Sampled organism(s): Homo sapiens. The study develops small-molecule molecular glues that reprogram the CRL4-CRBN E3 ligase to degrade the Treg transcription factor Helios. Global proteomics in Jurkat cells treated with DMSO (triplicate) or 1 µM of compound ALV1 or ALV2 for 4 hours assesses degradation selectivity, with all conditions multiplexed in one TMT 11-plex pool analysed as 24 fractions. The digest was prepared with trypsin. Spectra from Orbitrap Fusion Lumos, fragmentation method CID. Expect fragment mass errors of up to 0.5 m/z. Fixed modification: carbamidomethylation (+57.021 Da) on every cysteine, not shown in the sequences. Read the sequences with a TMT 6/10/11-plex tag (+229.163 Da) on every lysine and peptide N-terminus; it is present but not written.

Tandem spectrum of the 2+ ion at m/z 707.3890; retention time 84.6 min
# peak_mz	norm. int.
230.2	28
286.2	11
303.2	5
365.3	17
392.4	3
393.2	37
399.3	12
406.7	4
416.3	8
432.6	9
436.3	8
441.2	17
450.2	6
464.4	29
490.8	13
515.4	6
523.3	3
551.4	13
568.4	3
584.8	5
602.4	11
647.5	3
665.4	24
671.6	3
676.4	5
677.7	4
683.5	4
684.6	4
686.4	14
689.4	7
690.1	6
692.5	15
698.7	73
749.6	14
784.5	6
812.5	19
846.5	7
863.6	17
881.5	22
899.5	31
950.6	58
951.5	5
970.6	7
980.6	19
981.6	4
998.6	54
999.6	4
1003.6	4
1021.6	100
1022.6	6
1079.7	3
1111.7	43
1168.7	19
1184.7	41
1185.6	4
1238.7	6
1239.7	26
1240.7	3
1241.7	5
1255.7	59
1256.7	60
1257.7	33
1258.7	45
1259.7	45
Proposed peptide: YASNFSVIGAR (99%)
Modifications: only the fixed ones
Elemental formula: C61[13C]4H101N16[15N]O18
Mass error: +1.4 ppm
Backbone bonds with an ion: 10 of 10
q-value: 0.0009
Source protein: Cyclin-G-associated kinase (GAK, O14976)
Residues: 1149-1159
Protein's organism: Homo sapiens
Termini: one end was not made by the enzyme
Peak assignments:
y10 1021.6
precursor-H2O^2 698.7
y9 950.6
b7 998.6
b8 1111.7
b1 393.2
b6 899.5
b2 464.4
b10 1239.7
b4 665.4
b6-H2O 881.5
b7-H2O 980.6
b9 1168.7
b5 812.5
y8 863.6
a1 365.3
y7 749.6
b3 551.4
y4-NH3 399.3
y6 602.4
y3-NH3 286.2
y8^2 432.6
a2 436.3
y4 416.3
a7 970.6
y8-NH3 846.5
y5 515.4
y10+i 1022.6
a5 784.5
y3 303.2
y9+i 951.5
b7+i 999.6
y10-H2O 1003.6
b4-H2O 647.5
b10+i 1240.7
a3 523.3